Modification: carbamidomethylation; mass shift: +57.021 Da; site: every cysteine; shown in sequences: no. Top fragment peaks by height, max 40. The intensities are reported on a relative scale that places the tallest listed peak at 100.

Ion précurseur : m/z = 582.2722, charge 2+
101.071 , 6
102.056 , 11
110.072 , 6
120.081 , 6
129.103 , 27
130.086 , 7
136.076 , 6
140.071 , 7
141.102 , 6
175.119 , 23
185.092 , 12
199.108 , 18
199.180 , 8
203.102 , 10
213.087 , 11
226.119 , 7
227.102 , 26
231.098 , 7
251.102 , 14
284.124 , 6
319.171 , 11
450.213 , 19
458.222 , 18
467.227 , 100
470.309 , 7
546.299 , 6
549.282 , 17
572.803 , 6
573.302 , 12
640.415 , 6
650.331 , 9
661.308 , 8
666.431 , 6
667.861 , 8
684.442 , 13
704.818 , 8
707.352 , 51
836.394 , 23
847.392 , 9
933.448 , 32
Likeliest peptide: ETPEGTVMSGR [near certain]
Molecular formula: C46H78N14O19S; Explained intensity: 66%; From protein: Unconventional myosin-IXa (MYO9A, B2RTY4); Residues: 2514-2524; Organism: Homo sapiens; Neutral mass: 1162.530 Da; Order taken from the database: E1-T2, S9-G10
Fragment ions:
- y1, 175.119
- y3, 319.171
- y4, 450.213
- y5, 549.282
- y6, 650.331
- y7, 707.352
- y8, 836.394
- y9, 933.448
- y9^2, 467.227
- b2, 231.098
- y9-18^2, 458.222
- b2-18, 213.087
- a1, 102.056
- a2, 203.102
- int. TP, 199.108
- int. PE, 227.102
- int. PEG, 284.124

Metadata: The sample was obtained from Homo sapiens. Recorded for this sample: strain: HEK293T; medium: DMEM with 10% fetal calf serum and 2 mM glutamine; method: Q Exactive, HCD, label-free. enzyme=trypsin. Fragmentation: HCD.